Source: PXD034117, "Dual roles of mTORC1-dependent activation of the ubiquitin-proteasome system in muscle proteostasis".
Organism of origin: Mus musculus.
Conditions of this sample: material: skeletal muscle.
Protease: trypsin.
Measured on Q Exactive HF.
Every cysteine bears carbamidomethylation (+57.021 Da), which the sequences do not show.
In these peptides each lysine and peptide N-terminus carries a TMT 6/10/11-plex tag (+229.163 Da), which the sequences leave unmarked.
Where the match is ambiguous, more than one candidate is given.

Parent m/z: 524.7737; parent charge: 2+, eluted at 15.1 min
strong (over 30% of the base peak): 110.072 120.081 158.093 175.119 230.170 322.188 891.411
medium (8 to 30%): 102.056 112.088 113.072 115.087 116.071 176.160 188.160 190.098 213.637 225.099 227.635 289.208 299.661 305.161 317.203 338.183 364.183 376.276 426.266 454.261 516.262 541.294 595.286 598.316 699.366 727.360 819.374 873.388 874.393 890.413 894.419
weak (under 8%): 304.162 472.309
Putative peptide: SHSGEFR 0.99
Modifications: only the fixed ones
Share of listed intensity explained: 72%
Cleavages seen: 6 of 6
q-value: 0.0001
What each peak is: {"y1": 175.12, "y2": 322.19, "y5": 595.29, "b1": 317.20, "b2": 454.26, "b3": 541.29, "b4": 598.32, "b4++": 299.66, "b5": 727.36, "b5++": 364.18, "y1-NH3": 158.09, "y2-NH3": 305.16, "a1": 289.21, "a2": 426.27, "a5": 699.37, "parent-NH3++": 516.26, "internal HS": 225.10, "imm(E)": 102.06, "imm(H)": 110.07, "imm(R-NH3)": 112.09, "imm(F)": 120.08, "tag ion": 230.17}